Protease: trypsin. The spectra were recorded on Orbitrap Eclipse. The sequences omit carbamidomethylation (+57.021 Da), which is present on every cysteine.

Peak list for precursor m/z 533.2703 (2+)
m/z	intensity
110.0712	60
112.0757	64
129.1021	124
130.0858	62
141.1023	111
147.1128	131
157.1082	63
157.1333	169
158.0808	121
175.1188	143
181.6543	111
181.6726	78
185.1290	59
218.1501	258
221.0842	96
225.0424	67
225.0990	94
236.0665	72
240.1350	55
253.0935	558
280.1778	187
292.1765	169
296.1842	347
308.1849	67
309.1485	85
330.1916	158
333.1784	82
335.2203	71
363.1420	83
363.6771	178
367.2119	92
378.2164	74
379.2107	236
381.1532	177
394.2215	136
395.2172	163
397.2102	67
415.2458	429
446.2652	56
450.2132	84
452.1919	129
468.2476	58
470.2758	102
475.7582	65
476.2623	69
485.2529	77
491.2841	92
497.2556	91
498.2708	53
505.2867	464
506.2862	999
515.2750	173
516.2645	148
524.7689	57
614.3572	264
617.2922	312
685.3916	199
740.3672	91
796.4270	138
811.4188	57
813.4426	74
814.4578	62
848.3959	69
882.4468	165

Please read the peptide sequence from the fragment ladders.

Neutral mass 1064.526 Da (precursor m/z 533.2703, 2+).

In the y series, reading runs from the C-terminus and begins at water plus a proton (19.018):
y1 147.1128: +128.0950 = K
y2 218.1501: +71.0373 = A
y3 333.1784: +115.0283 = D
y4 446.2652: +113.0868 = L/I
y6 614.3572: +168.0920 = a gap that could be A + P
y7 685.3916: +71.0344 = A
y8 813.4426: +128.0510 = Q
Last y ion to MH+: 252.09 = a gap that could be D + H

b series, N-terminal residue first, counted from a proton (1.007):
b2 253.0935: +252.0862 = a gap that could be D + H
b3 381.1532: +128.0597 = Q
b4 452.1919: +71.0387 = A
b 848.3959: +396.2040 = an unresolved gap
Last b ion to MH+ minus water: 199.13 = a gap that could be A + K

These steps get as far as <gap 252.0862>QA<gap 168.0920>LDAK, leaving the gaps open. Any L could be I.

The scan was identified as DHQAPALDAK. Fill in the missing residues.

DH accounts for the 252.0862 gap (calc. 252.086).
PA accounts for the 168.0920 gap (calc. 168.090).
Whole peptide: calculated 1064.525 Da, measured 1064.526.

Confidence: very high
Assigned peaks:
H immonium: 110.0712
y1-H2O: 129.1021
y1-NH3: 130.0858
y1: 147.1128
y2: 218.1501
a2: 225.0990
int(APA): 240.1350
b2: 253.0935
y3: 333.1784
b3-H2O: 363.1420
b3: 381.1532
int(PALD): 397.2102
y4: 446.2652
b4: 452.1919
int(PALDA): 468.2476
y9++: 475.7582
y9++ iso1: 476.2623
y6: 614.3572
y7: 685.3916
y8-NH3: 796.4270
y8: 813.4426
b8: 848.3959